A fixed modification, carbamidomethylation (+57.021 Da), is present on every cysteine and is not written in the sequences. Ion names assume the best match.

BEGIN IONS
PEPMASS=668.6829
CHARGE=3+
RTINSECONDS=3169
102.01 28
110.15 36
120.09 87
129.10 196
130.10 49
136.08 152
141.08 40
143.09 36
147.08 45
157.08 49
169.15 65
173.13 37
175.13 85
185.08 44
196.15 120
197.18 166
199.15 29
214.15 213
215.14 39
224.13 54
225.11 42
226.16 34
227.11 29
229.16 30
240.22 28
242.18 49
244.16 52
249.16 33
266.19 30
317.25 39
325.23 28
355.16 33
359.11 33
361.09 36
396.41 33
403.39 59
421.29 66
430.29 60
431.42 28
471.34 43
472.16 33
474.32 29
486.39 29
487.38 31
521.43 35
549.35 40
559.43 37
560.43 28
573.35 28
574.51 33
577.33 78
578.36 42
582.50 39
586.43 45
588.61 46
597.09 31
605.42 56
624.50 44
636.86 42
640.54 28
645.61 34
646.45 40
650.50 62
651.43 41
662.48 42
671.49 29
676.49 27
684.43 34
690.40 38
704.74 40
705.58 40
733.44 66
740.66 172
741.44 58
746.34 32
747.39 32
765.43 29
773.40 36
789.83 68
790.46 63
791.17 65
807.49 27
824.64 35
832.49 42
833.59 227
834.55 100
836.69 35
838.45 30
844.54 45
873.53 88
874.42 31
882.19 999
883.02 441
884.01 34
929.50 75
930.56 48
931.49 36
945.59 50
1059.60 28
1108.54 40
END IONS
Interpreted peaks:
immonium Y: 136.08
y1+: 175.13
a2+: 214.15
b2+: 242.18
y3+: 317.25
y5+: 559.43
y6+: 646.45
y7+: 733.44
y13++: 740.66
y8+: 832.49
y15++: 833.59
y16++: 882.19
Peptide call: QLPSVACRYPVSSIEAAR
Estimated probability: 99%
Modified residues: only the fixed ones
Theoretical neutral mass: 2003.0258 Da
Precursor mass error: +0.5 ppm
Bonds covered: 9 of 17
From protein: Lamina-associated polypeptide 2, isoforms alpha/zeta (Tmpo, Q61033)
Protein positions: 511-528
Order taken from the database: Q1-L2, S4-V5, A6-P10, I14-E15

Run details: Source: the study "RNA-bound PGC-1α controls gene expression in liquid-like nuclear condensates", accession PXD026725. Biological source: Mus musculus. Peptides were generated by digestion with trypsin. Fragments were measured at unit resolution, so match them within 0.5 m/z.